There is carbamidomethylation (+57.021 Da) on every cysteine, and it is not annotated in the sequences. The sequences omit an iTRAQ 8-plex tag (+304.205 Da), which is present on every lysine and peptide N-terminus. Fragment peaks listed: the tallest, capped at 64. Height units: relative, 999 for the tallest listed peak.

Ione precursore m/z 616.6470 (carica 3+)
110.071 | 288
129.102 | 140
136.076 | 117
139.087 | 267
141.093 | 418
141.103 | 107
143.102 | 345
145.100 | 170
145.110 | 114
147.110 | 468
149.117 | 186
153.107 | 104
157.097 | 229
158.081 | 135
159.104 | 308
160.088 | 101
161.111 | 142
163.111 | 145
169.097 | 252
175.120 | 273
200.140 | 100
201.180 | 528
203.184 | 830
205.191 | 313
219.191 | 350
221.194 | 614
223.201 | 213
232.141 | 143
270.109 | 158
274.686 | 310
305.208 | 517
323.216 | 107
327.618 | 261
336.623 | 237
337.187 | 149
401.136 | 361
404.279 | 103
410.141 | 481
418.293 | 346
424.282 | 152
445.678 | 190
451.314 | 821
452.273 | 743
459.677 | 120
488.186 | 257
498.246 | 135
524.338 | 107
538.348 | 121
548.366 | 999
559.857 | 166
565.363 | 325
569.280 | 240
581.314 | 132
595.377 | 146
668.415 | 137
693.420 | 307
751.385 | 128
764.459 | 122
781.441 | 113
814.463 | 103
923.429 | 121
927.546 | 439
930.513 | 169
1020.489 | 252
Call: FLQAP[Oxidation]GDMVAHEGR (60%); alternatively FLQAPGDM[Oxidation]VAHEGR (35%)
The fragments leave the site open.
Peak assignments (top candidate): 110.071 = H immonium, 175.120 = y1, 232.141 = y2, 424.282 = a1, 452.273 = b1, 498.246 = y4, 565.363 = b2, 569.280 = y5, 693.420 = b3, 764.459 = b4

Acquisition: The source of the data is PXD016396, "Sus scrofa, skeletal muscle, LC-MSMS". This sample is of Sus scrofa domesticus origin. Recorded for this sample: run type: fraction series; strain: Duroc x Landrace x Large White crossbred; material: longissimus dorsi skeletal muscle; multiplexed diets: control (1.31% lysine), lysine deficiency (0.83% lysine), lysine rescue, pooled reference; fraction: 14. Protease for the digest: trypsin. These are HCD spectra acquired on Orbitrap Fusion.